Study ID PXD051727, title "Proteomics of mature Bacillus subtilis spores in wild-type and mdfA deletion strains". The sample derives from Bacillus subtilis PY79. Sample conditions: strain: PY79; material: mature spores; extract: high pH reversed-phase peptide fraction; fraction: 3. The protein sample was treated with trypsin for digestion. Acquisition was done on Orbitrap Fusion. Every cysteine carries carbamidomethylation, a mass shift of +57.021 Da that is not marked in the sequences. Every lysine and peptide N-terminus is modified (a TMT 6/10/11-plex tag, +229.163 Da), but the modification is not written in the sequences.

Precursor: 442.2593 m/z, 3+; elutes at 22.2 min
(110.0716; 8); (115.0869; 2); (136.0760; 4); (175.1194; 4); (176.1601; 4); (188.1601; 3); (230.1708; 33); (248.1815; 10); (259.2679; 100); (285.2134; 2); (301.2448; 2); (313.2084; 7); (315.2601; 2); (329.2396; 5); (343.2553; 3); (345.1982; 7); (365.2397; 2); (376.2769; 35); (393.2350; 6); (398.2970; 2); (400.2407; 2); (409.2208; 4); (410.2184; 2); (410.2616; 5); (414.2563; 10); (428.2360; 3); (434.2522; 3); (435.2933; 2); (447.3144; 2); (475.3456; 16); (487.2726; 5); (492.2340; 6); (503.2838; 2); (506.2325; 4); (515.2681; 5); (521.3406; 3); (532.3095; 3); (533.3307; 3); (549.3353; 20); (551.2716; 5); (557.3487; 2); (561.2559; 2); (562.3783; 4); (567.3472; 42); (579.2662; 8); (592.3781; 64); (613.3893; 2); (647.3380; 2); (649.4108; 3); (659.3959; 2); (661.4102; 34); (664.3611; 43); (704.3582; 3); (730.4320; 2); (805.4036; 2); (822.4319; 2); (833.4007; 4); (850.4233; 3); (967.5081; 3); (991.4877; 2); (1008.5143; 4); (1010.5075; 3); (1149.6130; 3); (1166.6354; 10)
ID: YRDGEVK
Conf.: 0.95
Could also be: none close
PTMs: only the fixed ones
Mass error: +0.6 ppm
Share of listed intensity explained: 36%
Bond coverage: 5 of 6
Taxon: Bacillus subtilis
Precursor neutral mass: 1323.756 Da
Annotated peaks:
- 376.2769: y1
- 475.3456: y2
- 661.4102: y4
- 393.2350: b1
- 549.3353: b2
- 664.3611: b3
- 850.4233: b5
- 532.3095: b2-17
- 647.3380: b3-17
- 704.3582: b4-17
- 833.4007: b5-17
- 365.2397: a1
- 521.3406: a2
- 822.4319: a5
- 136.0760: immonium Y
- 230.1708: tag ion